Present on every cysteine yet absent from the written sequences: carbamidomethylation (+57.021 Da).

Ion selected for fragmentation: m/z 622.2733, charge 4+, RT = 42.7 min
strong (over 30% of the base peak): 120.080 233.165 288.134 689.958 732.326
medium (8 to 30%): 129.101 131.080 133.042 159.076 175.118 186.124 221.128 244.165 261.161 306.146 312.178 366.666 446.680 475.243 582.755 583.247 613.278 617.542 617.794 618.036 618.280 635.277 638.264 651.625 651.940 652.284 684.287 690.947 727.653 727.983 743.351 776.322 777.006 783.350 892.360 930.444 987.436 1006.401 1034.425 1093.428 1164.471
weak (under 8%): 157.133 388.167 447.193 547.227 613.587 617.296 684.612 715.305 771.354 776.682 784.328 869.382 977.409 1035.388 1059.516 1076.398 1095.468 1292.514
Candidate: GTFLDDTGKCVQASNCPCYHR [99%]
Modifications: only the fixed ones
Molecular formula: C102H156N32O35S3
Error: +2.7 ppm
Backbone bonds with an ion: 16 of 20
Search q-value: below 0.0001
Stretches of unproven order: G1-T2, T7-K9
Assignments: {"175.118": "y1+", "312.178": "y2+", "475.243": "y3+", "635.277": "y4+", "732.326": "y5+", "366.666": "y5++", "892.360": "y6+", "446.680": "y6++", "1006.401": "y7+", "1093.428": "y8+", "547.227": "y8++", "1164.471": "y9+", "1292.514": "y10+", "776.322": "y12++", "613.278": "y15+++", "1034.425": "y17++", "689.958": "y17+++", "727.653": "y18+++", "776.682": "y19+++", "582.755": "y19++++", "159.076": "b2+", "306.146": "b3+", "1095.468": "b10+", "715.305": "y5-NH3+", "1076.398": "y8-NH3+", "638.264": "y10-NH3++", "288.134": "b3-H2O+", "131.080": "a2+", "186.124": "GK internal", "233.165": "FL-CO internal", "261.161": "FL internal", "388.167": "CVQ internal", "120.080": "immonium F", "133.042": "immonium C(cam)", "727.983": "y18+++ iso1"}

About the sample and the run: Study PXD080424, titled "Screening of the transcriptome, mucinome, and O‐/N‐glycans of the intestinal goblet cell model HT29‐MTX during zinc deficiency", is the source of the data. The biological source of the sample is Homo sapiens. Digestion: trypsin. Peptides were fragmented with HCD and the spectra were recorded on Orbitrap Eclipse.